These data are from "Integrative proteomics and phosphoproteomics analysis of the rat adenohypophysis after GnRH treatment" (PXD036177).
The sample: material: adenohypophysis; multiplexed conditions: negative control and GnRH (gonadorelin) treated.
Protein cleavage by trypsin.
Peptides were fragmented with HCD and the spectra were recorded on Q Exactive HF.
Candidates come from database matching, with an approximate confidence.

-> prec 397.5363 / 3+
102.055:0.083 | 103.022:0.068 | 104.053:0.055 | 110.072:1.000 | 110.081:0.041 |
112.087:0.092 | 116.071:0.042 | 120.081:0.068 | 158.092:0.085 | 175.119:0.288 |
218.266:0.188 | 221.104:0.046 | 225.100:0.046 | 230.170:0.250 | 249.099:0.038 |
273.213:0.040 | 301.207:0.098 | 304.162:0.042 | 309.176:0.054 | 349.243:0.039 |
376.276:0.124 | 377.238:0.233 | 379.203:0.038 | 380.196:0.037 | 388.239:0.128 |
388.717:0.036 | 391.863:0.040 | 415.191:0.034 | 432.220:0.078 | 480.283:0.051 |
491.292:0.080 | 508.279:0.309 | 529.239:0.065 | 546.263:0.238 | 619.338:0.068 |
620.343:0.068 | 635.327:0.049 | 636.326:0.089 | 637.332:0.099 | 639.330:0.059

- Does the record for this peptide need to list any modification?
  Modified: yes (a TMT 6/10/11-plex tag on the N-terminus).

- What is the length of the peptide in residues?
  Number of residues: 7.

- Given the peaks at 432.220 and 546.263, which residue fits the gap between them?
  The distance between the peaks is 114.043, which fits the residue mass of asparagine (N), 114.043.

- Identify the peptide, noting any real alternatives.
  [TMT6plex]-FMHNQER - 0.99

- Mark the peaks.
  175.119: y1, 304.162: y2, 432.220: y3, 546.263: y4, 377.238: b1, 508.279: b2, 380.196: b4++, 158.092: y1-NH3, 415.191: y3-NH3, 529.239: y4-NH3, 349.243: a1, 480.283: a2, 391.863: prec-NH3+++, 102.055: imm(E), 104.053: imm(M), 110.072: imm(H), 112.087: imm(R-NH3), 120.081: imm(F), 230.170: intact tag

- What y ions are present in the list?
  y1, y2, y3 and y4.

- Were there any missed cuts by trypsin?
  There are none.

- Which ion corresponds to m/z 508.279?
  m/z: 508.279 | Ion: b2 | Description: the first 2 residues (FM), charge 1+